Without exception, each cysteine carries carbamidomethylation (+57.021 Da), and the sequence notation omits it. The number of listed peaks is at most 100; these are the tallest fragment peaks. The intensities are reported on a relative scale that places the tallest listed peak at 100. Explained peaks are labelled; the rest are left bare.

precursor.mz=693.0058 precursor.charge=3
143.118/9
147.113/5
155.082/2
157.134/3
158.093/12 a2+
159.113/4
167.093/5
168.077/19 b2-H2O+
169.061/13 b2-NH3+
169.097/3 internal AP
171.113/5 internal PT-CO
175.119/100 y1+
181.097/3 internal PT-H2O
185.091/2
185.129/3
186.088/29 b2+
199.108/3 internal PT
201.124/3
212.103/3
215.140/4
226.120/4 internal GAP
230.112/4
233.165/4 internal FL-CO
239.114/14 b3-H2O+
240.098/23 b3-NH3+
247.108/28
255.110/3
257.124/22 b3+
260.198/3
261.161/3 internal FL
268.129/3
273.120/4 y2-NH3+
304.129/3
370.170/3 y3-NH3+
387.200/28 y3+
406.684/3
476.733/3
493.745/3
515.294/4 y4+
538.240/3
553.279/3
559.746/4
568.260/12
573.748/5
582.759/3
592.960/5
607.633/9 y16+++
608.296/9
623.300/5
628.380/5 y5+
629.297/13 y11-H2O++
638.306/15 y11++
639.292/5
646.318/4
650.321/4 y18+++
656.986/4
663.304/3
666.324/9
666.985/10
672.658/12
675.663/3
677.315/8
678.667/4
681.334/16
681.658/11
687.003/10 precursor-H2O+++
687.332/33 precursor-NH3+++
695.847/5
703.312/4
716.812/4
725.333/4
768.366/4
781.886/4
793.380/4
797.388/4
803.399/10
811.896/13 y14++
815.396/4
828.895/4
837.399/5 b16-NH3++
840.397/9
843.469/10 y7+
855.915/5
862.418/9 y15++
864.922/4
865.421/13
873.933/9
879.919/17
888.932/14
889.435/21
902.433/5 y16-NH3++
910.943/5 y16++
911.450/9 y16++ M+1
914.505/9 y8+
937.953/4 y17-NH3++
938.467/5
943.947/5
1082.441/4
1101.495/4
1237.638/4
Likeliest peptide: QGAPTSFLPPEASQLKPDR + a calcium ion in place of two protons (+37.947 Da) (site open)
Certainty: 90%
Next best: -
Source protein: Heterogeneous nuclear ribonucleoprotein U-like protein 1 (HNRNPUL1, Q9BUJ2)
Position in protein: 147-165
Protein's organism: Homo sapiens
Observed mass: 2075.996 Da

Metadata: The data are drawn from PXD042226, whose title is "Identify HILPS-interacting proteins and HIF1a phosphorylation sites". Taxon: Homo sapiens. Sample details: material: in vitro kinase reaction (recombinant GST-HIF1a); treatment: kinase: PLK1 K82R (kinase-dead control). The protease here was trypsin. How were the spectra acquired? On Q Exactive, using HCD.